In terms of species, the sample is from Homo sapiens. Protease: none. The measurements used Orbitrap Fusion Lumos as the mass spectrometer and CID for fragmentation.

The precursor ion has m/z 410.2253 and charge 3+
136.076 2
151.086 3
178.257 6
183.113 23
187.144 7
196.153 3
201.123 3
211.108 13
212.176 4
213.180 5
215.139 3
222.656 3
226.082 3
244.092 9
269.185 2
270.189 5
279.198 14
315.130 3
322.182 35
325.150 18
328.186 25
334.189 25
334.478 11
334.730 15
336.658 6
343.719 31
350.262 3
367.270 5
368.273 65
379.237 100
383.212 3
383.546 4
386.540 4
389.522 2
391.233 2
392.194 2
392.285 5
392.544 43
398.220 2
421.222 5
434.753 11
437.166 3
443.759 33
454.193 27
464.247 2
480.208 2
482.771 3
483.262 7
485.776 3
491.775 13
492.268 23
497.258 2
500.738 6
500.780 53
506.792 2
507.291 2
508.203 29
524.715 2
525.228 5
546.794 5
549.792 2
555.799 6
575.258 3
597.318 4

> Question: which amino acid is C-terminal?
Residue: arginine (R).

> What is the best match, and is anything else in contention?
EVNEAELLRR
Est. probability: 99%
Close rivals: none

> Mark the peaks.
- y6++, 379.237
- y8++, 500.780
- y7++, 443.759
- y5++, 343.719
- b4-H2O+, 454.193
- y8+++, 334.189
- y8-NH3++, 492.268
- b3-H2O+, 325.150
- y4++, 279.198
- y8-H2O++, 491.775
- b2-H2O+, 211.108
- y7-H2O++, 434.753
- NE internal, 244.092
- b5-H2O+, 525.228
- NE-H2O internal, 226.082
- a2+, 201.123
- y3++, 222.656
- NEA internal, 315.130